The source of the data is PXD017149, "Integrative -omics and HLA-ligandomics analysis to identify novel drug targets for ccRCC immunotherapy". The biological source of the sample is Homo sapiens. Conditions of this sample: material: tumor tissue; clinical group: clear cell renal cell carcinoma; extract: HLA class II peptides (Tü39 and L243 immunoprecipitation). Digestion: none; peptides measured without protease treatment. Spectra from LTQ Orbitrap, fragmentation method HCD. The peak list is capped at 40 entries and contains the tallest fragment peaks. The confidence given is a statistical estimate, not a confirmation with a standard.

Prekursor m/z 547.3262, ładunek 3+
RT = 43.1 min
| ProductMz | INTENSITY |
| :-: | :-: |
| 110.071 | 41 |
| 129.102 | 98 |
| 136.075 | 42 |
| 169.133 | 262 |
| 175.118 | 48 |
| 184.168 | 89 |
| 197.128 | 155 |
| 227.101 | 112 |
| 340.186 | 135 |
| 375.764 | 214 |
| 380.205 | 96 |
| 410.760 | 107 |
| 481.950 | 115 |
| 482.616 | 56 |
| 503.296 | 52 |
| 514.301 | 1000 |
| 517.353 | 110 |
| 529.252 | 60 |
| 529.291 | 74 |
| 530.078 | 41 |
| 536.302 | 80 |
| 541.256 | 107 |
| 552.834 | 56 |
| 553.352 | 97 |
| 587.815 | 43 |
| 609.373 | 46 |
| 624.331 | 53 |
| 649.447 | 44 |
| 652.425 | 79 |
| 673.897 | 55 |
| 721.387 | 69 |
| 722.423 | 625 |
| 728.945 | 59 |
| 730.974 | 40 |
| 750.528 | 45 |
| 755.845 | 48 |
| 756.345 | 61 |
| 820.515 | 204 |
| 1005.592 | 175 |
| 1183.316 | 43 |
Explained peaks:
m/z 175.118: y1 +R
m/z 553.352: y4 +HLK
m/z 652.425: y5 +V
m/z 820.515: y7 +PA
m/z 410.760: y7++
m/z 1005.592: y9 +GQ
m/z 503.296: y9++
m/z 552.834: y10++ +V
m/z 609.373: y11++ +L
m/z 673.897: y12++ +E
m/z 722.423: y13++ +P
m/z 481.950: y13+++
m/z 514.301: y14+++ +P
m/z 197.128: b2 +VP
m/z 536.302: b5 +PEL
m/z 169.133: a2
m/z 227.101: int(PE)
m/z 340.186: int(PEL)
m/z 624.331: int(PELVGQ)
m/z 110.071: Imm-H
Assignment: VPPELVGQPAVHLKR
Assignment confidence: firm
Next best: none
Modifications: none; Monoisotopic mass: 1638.9570 Da; Explained intensity: 71%; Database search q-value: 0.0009